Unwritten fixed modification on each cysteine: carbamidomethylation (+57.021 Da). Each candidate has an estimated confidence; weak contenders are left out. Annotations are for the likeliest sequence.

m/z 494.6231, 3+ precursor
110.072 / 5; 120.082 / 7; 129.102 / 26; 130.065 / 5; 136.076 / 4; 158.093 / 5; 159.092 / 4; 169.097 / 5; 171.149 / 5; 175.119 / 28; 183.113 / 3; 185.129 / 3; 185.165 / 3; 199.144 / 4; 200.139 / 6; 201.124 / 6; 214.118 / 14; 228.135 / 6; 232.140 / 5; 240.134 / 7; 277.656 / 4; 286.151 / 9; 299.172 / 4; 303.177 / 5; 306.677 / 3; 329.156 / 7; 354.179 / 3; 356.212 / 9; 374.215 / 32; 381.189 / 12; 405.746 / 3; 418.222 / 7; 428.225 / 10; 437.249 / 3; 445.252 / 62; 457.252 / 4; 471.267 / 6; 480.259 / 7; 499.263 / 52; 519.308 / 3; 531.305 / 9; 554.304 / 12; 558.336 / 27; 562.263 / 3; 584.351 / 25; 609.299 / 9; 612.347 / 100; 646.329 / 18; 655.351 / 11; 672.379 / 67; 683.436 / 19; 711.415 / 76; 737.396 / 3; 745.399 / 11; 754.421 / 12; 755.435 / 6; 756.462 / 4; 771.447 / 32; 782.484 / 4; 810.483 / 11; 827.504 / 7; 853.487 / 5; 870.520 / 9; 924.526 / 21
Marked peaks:
* 175.119 = y1 +R
* 303.177 = y2 +Q
* 374.215 = y3 +A
* 445.252 = y4 +A
* 558.336 = y5 +L
* 672.379 = y6 +N
* 771.447 = y7 +V
* 870.520 = y8 +V
* 329.156 = b3 +RGD
* 428.225 = b4 +V
* 499.263 = b5 +A
* 612.347 = b6 +I
* 306.677 = b6 2+
* 711.415 = b7 +V
* 356.212 = b7 2+
* 810.483 = b8 +V
* 405.746 = b8 2+
* 924.526 = b9 +N
* 519.308 = b10 2+ +L
* 158.093 = y1-NH3
* 286.151 = y2-NH3
* 655.351 = y6-NH3
* 754.421 = y7-NH3
* 853.487 = y8-NH3
* 471.267 = a5
* 584.351 = a6
* 782.484 = a8
* 171.149 = int(VV-CO)
* 185.129 = int(AI)
* 199.144 = int(VV)
* 200.139 = int(NL-CO)
* 214.118 = int(VN)
* 228.135 = int(NL)
* 299.172 = int(NLA)
Putative peptide: RGDVAIVVNLAAQR, probability 0.99
Modifications: none
Chemical formula: C63H112N22O19
Error: +0.0 ppm
Explained intensity: 75%
Backbone bonds with an ion: 11 of 13
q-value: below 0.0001
Protein: Malto-oligosyltrehalose trehalohydrolase (treZ, Q0RNX1)
Location: 530-543
Taxon: Frankia alni
Precursor neutral mass: 1480.847 Da

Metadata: Sample organism: Frankia alni ACN14a. The sample was digested using trypsin. Acquired on Q Exactive.